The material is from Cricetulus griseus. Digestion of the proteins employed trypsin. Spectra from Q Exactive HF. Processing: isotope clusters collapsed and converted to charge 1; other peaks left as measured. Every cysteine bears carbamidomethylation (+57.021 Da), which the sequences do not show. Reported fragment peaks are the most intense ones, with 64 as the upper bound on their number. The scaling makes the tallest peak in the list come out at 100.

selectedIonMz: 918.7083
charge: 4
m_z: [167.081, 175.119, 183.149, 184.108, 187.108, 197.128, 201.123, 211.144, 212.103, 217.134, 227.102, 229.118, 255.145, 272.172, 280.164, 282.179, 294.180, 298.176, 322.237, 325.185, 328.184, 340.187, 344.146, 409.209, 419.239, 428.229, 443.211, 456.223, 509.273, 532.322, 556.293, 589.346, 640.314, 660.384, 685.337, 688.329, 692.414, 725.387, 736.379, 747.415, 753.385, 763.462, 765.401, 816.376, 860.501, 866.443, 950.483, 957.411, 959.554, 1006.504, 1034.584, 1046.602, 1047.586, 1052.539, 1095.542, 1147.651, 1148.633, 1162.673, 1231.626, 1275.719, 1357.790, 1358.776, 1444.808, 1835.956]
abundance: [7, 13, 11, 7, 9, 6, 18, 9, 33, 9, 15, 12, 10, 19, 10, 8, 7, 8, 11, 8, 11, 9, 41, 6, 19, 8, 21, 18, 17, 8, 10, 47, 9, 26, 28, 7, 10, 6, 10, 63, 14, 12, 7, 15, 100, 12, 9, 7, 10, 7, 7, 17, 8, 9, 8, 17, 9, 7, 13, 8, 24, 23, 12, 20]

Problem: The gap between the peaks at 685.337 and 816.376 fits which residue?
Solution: Taking the difference yields 131.039, in agreement with methionine (M), residue mass 131.040.

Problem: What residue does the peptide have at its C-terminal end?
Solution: Arginine [R].

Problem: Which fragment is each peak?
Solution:
* 175.12 = y1
* 183.15 = internal IP-CO
* 184.11 = internal PN-CO
* 187.11 = internal SV
* 201.12 = a2
* 211.14 = internal IP
* 212.10 = internal PN
* 227.10 = internal PE
* 229.12 = b2
* 255.15 = y2-NH3
* 272.17 = y2
* 280.16 = internal PSI-H2O
* 298.18 = internal PSI
* 325.19 = internal IPN
* 328.18 = internal LDV
* 340.19 = internal PEL
* 344.15 = b3
* 419.24 = y3
* 443.21 = b4
* 456.22 = internal PNPF
* 509.27 = internal PSIPN
* 532.32 = y4
* 556.29 = b5
* 589.35 = y5
* 660.38 = y6
* 685.34 = b6
* 747.42 = y7
* 816.38 = b7
* 860.50 = y8
* 959.55 = y9
* 1046.60 = y10
* 1052.54 = y19 2+
* 1095.54 = b10-H2O
* 1147.65 = y11
* 1231.63 = y22 2+
* 1357.79 = y13
* 1444.81 = y14

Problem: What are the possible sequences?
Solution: DLDVLEMPSIPNPFPELCCSPLTSVLSAGLFPR 99%

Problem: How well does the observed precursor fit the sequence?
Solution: Theory gives m/z 918.7094; the error is then -1.2 ppm.

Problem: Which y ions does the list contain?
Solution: y1, y2, y3, y4, y5, y6, y7, y8, y9, y10, y11, y13, y14, y19 and y22.

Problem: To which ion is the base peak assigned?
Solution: Identity of m/z 860.501: y8 - the last 8 residues (LSAGLFPR), charge 1+.

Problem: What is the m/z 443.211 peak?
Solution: The peak at m/z 443.211 belongs to b4, i.e. the first 4 residues (DLDV), charge 1+.